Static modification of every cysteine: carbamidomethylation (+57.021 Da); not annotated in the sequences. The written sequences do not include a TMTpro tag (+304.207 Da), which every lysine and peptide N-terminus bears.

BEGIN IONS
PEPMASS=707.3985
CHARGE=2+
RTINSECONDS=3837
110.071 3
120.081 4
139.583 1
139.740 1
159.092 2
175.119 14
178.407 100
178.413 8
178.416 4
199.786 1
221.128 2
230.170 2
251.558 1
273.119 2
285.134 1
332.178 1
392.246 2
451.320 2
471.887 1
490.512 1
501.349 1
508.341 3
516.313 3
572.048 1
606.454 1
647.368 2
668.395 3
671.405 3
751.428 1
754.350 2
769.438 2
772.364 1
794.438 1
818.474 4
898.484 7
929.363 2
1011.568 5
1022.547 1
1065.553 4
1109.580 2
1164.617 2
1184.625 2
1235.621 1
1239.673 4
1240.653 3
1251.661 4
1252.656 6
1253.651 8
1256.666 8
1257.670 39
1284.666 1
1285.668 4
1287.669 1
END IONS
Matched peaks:
mz,ion
175.12,y(1)+
516.31,y(4)+
1022.55,y(8)+
392.25,b(1)+
668.40,b(3)+
769.44,b(4)+
898.48,b(5)+
1011.57,b(6)+
1239.67,b(8)+
273.12,y(2)-NH3+
751.43,b(4)-H2O+
Leading candidate: SYLTELIDR, 99%
Modifications: only the fixed ones
Molecular formula: C57[13C]7H105N13[15N]2O20
Monoisotopic mass: 1412.7836 Da
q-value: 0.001
Termini: one end was not made by the enzyme
Residues the ladder does not order: Y2-L3, I7-D8

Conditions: organism=Homo sapiens. Experimental condition: strain: HCT116; material: cell lysate; extract: soluble fraction after 48-58 °C heat gradient; multiplexed treatments: water control, O-acetyl-ADP-ribose, ADP-ribose, nicotinamide, NAD, AMP (1 mM each). Cleavage enzyme: trypsin. Mass spectrometer: Orbitrap Fusion Lumos. Fragmentation method: HCD.